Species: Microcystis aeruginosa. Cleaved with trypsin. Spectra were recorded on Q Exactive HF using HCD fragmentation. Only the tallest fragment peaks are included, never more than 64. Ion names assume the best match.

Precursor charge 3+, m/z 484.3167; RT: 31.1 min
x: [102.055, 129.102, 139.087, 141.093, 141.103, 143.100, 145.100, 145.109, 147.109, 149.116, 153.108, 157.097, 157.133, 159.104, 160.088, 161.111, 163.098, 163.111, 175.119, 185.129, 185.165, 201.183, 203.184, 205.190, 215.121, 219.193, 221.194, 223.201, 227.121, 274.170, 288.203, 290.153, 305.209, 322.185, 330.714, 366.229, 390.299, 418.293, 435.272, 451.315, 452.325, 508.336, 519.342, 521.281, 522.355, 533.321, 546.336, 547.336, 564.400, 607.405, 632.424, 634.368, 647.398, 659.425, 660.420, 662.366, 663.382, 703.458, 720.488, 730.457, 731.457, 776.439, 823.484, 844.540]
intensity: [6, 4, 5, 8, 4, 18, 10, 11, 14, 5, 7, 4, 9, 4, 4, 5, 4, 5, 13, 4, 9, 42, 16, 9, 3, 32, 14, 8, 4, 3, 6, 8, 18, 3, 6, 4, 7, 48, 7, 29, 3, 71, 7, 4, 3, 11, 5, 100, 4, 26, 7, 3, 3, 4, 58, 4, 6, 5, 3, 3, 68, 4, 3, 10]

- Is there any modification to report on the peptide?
  Yes, this peptide carries an iTRAQ 8-plex tag on the N-terminus and an iTRAQ 8-plex tag on K8.

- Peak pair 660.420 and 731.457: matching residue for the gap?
  The gap comes to 71.037. The residue that fits is alanine (A), residue mass 71.037.

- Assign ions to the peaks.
  102.055 immonium E, 129.102 VG-CO internal, 157.097 VG internal, 157.133 IA-CO internal, 185.129 IA internal, 305.209 intact tag, 390.299 a1, 418.293 b1, 451.315 y1, 508.336 y2, 519.342 a2, 547.336 b2, 607.405 y3, 632.424 a3, 660.420 b3, 703.458 y4-NH3, 720.488 y4, 731.457 b4, 844.540 b5

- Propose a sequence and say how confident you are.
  {"(itraq8)-LEIAIVGK(itraq8)": "99%"}

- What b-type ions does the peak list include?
  b1, b2, b3, b4 and b5.

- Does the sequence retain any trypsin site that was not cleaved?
  None.

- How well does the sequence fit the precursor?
  We calculate m/z 484.3200, so the error is -6.7 ppm.

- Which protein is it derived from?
  CTP synthase (pyrG, B0JU82), residues 291 to 298.